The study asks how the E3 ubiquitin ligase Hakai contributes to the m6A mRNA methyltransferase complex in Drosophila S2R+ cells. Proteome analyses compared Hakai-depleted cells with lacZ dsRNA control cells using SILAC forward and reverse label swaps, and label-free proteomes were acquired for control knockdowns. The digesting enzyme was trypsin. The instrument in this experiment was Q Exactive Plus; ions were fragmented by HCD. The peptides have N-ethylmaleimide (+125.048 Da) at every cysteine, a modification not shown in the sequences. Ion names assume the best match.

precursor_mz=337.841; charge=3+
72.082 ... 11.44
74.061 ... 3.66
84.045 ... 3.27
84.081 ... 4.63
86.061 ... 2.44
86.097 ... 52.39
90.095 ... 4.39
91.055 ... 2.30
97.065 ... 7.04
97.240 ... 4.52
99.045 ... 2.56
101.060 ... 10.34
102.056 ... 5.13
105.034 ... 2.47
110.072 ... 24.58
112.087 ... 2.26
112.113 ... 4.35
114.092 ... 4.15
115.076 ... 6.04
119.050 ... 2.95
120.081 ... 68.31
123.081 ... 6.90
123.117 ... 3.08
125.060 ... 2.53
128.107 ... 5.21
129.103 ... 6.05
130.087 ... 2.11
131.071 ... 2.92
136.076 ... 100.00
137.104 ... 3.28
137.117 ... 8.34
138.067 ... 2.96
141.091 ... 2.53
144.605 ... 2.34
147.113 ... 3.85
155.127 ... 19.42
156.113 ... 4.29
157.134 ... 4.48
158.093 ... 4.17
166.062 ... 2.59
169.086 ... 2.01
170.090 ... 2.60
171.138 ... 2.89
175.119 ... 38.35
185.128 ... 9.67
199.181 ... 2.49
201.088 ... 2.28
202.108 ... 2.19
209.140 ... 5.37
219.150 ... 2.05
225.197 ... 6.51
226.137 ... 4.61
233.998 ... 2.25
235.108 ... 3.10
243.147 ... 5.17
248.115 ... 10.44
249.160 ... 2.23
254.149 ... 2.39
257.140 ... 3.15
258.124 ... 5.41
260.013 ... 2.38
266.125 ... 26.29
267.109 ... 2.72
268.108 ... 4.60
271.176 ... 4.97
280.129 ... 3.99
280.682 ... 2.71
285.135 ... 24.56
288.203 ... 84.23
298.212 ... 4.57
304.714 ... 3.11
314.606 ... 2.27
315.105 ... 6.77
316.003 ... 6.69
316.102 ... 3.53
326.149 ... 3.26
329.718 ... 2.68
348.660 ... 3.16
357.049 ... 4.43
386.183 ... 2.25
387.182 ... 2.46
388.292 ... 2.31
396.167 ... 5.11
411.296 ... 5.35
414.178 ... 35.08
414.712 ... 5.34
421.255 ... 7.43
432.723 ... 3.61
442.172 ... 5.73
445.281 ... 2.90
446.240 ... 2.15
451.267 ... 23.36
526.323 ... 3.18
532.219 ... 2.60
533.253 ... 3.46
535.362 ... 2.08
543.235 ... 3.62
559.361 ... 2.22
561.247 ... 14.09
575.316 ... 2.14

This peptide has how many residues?
7 amino acid residues.

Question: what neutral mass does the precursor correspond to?
In daltons, 1010.501, from (m/z − 1.00728) × 3.

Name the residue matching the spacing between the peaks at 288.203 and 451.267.
The gap equals 163.064 and corresponds to tyrosine (Y), which has a residue mass of 163.063.

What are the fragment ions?
175.12 [y1 +R]; 288.20 [y2 +I]; 144.61 [y2++]; 451.27 [y3 +Y]; 226.14 [y3++]; 432.72 [y6++ +HEF]; 285.14 [b2 +FH]; 414.18 [b3 +E]; 561.25 [b4 +F]; 158.09 [y1-NH3]; 271.18 [y2-NH3]; 396.17 [b3-H2O]; 543.24 [b4-H2O]; 257.14 [a2]; 386.18 [a3]; 533.25 [a4]; 267.11 [internal HE]; 84.05 [imm E-H2O]; 86.10 [imm L/I]; 102.06 [imm E]; 110.07 [imm H]; 112.09 [imm R-NH3]; 120.08 [imm F]; 136.08 [imm Y]

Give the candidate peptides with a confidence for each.
FHEFYIR
Estimated confidence: very high, 98%
Other candidates: none

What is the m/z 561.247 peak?
What appears at m/z 561.247 is b4, namely the first 4 residues (FHEF), charge 1+.

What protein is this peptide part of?
Glutathione synthetase (Gss2, Q86B44), residues 298 to 304 (other genes whose proteins hold it: 2).

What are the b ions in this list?
b2, b3 and b4.

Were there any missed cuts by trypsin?
There are none.